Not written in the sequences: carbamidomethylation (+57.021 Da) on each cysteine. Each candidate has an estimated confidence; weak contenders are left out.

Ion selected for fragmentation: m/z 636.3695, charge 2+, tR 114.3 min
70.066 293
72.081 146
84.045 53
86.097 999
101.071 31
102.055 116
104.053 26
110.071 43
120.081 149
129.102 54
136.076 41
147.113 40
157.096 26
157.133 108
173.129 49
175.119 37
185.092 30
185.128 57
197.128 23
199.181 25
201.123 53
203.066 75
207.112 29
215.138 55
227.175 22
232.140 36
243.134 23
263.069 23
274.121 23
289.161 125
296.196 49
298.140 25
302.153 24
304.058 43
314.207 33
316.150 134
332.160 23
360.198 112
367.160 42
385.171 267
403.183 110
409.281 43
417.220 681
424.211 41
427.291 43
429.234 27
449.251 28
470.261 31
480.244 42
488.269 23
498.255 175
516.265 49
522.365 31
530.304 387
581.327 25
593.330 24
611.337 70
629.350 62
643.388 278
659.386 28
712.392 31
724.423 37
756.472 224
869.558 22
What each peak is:
- Imm-L/I, 86.10
- int(LS-CO), 173.13
- y1, 175.12
- int(IL-CO), 199.18
- int(LS), 201.12
- b2, 203.07
- int(IL), 227.18
- y2, 232.14
- y3, 289.16
- int(LSI-H2O), 296.20
- b3-H2O, 298.14
- int(LSI), 314.21
- b3, 316.15
- y4, 360.20
- b4-H2O, 385.17
- b4, 403.18
- y5, 417.22
- int(LSIL), 427.29
- int(DLSI), 429.23
- a5, 488.27
- b5-H2O, 498.26
- b5, 516.27
- y6, 530.30
- b6-H2O, 611.34
- b6, 629.35
- y7, 643.39
- b7-H2O, 724.42
- y8, 756.47
- y9, 869.56
Sequences that fit:
1. SDLSILLLGAGGR, 0.99
Modifications: none
Precursor mass error: -0.0 ppm
Backbone bonds with an ion: 11 of 12
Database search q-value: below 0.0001
Protein: Bifunctional purine biosynthetic protein ADE5,7 (ADE57, J9VYP5)
Residues: 12-24
Taxon: Cryptococcus neoformans
Precursor neutral mass: 1270.724 Da
Residues the ladder does not order: S1-D2

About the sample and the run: The sample derives from Cryptococcus neoformans VNI. Experimental condition: strain: clinical isolate 2807 (VNI); material: cytoplasmic protein extract of yeast cells; medium: minimal medium. For digestion, trypsin was used. Acquisition was done on Q Exactive HF.